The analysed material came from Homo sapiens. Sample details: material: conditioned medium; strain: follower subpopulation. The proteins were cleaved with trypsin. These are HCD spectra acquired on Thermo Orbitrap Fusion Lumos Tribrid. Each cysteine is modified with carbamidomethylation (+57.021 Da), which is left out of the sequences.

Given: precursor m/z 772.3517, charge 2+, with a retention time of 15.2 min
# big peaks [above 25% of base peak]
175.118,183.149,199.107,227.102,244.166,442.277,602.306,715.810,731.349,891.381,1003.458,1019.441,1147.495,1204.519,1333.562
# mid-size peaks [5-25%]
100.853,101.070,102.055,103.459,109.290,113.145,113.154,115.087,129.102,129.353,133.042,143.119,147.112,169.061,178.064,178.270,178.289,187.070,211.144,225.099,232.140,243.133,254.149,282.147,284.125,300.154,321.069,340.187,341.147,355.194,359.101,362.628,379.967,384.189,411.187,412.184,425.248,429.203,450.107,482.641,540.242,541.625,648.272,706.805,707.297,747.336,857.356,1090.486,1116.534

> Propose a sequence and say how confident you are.
LPEGGAQCECPLGR - 0.99

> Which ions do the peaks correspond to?
y_1+ = 175.12 | y_2+ = 232.14 | y_4+ = 442.28 | y_5+ = 602.31 | y_6+ = 731.35 | y_7+ = 891.38 | y_8+ = 1019.44 | y_9+ = 1090.49 | y_10+ = 1147.50 | y_11+ = 1204.52 | y_12+ = 1333.56 | y_13++ = 715.81 | b_2+ = 211.14 | b_3+ = 340.19 | y_4-NH3+ = 425.25 | y_13-H2O++ = 706.81 | y_13-NH3++ = 707.30 | a_2+ = 183.15 | internal EG-H2O = 169.06 | internal EG = 187.07 | internal PE-CO = 199.11 | internal PE = 227.10 | internal PEG = 284.13 | internal PEGG = 341.15 | internal PEGGA = 412.18 | internal PEGGAQ = 540.24 | immonium Q = 101.07 | immonium E = 102.06 | immonium C(cam) = 133.04

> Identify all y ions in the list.
y1, y2, y4, y5, y6, y7, y8, y9, y10, y11, y12 and y13.

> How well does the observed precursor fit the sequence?
The expected m/z is 772.3532, making the error -2.0 ppm.